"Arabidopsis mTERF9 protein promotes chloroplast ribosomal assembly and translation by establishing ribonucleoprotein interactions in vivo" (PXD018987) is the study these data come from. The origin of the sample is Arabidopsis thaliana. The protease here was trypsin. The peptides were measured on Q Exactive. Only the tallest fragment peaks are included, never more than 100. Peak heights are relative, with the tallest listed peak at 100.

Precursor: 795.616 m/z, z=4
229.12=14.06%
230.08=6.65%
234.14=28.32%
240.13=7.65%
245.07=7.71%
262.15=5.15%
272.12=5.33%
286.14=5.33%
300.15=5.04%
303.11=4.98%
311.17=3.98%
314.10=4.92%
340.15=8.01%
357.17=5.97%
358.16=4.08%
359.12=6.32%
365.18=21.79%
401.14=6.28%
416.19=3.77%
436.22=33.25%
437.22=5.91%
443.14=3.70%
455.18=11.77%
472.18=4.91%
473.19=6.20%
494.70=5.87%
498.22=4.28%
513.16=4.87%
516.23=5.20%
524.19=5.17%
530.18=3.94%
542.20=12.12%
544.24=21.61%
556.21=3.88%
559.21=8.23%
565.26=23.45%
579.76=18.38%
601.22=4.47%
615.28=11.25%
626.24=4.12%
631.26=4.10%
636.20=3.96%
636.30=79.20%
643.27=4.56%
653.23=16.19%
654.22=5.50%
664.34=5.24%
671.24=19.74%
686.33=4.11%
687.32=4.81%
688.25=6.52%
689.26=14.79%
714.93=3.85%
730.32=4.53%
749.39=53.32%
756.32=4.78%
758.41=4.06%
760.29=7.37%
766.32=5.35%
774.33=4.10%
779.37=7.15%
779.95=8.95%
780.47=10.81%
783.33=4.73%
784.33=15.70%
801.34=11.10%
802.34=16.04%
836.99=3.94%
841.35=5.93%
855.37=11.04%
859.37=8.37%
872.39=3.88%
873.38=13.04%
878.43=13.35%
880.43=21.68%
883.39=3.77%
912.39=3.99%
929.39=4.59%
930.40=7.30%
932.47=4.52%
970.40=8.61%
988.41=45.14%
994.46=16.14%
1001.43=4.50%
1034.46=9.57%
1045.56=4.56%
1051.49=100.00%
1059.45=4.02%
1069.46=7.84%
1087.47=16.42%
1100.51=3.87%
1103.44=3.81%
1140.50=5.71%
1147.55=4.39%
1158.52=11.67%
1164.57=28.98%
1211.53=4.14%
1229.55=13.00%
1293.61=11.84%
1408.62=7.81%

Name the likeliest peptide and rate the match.
* EVEDSELADVAAVSAGNNDEIGNMIAEAMSK, secure

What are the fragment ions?
y2 (234.14), y3 (365.18), y4 (436.22), y5 (565.26), y6 (636.30), y7 (749.39), y8 (880.43), y9 (994.46), y10 (1051.49), y11 (1164.57), y12 (1293.61), b2 (229.12), b3 (358.16), b4 (473.19), b6 (689.26), b7 (802.34), b8 (873.38), b9 (988.41), b10 (1087.47), b11 (1158.52), b12 (1229.55), y10-NH3 (1034.46), y11-NH3 (1147.55), b3-H2O (340.15), b4-H2O (455.18), b5-H2O (542.20), b6-H2O (671.24), b7-H2O (784.33), b8-H2O (855.37), b9-H2O (970.40), b10-H2O (1069.46), b11-H2O (1140.50), b12-H2O (1211.53), ND internal (230.08), ED internal (245.07), AEA internal (272.12), ADV internal (286.14), LAD internal (300.15), GNM internal (303.11), ADVA internal (357.17), NDE internal (359.12), GNND internal (401.14), IGNM internal (416.19)